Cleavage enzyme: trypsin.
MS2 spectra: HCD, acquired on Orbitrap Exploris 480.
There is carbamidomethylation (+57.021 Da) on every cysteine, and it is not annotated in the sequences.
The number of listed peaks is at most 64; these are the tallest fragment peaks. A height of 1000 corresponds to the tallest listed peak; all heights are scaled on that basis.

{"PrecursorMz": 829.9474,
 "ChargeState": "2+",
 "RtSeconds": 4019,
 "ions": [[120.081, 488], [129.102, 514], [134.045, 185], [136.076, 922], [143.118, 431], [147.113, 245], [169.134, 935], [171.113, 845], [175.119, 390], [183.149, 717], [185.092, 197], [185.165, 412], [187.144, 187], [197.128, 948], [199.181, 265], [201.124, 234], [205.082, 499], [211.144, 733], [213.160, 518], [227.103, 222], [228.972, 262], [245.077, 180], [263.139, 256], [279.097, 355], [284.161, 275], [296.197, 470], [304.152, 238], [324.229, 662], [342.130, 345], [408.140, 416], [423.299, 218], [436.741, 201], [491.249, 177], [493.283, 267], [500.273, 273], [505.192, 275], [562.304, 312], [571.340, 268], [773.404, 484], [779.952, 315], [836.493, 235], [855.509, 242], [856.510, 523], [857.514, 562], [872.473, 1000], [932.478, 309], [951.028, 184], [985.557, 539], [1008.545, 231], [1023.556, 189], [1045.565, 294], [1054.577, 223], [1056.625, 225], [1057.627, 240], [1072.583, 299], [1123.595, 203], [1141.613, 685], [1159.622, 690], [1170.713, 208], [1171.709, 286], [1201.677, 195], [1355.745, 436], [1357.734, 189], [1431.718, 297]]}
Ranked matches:
* KEVSLSEVLSSPVVAD - almost certain
PTMs: none
Molecular formula: C72H123N17O27
Calculated mass: 1657.8774 Da
Precursor mass error: +1.7 ppm
Bond coverage: 8 of 15
Measured neutral mass: 1657.880 Da
Peptide ends: one end was not made by the enzyme
Residues the ladder does not order: K1-E7, P12-V13
Fragment ions:
- 872.473: b8
- 1159.622: b11
- 1141.613: b11-H2O
- 985.557: b9
- 205.082: y2
- 773.404: b7
- 296.197: internal-PVV
- 1355.745: b13
- 1072.583: b10
- 284.161: internal-SPV
- 500.273: y5
- 493.283: b9²⁺
- 304.152: y3
- 1054.577: b10-H2O
- 436.741: b8²⁺
- 134.045: y1